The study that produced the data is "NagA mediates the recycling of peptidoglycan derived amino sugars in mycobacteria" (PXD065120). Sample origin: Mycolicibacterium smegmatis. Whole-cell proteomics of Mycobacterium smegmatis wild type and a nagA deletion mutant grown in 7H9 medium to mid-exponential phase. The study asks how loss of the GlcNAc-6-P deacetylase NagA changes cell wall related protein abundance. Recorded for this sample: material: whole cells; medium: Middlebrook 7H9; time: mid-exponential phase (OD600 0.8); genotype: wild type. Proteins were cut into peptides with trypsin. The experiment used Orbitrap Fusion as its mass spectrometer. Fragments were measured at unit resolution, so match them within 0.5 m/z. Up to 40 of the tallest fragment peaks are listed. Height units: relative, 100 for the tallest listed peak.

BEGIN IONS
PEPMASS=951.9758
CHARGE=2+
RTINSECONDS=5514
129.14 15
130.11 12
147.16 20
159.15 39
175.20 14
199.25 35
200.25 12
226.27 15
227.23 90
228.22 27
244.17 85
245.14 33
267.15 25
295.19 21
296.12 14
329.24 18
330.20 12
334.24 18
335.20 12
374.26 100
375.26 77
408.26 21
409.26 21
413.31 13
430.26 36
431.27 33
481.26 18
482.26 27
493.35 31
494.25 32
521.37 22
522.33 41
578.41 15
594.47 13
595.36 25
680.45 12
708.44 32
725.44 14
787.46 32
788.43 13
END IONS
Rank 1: LTLPFTDDNVPSDAELR - 0.60
Measured neutral mass: 1901.937 Da
Peak labels: y1 = 175.20, y7 = 787.46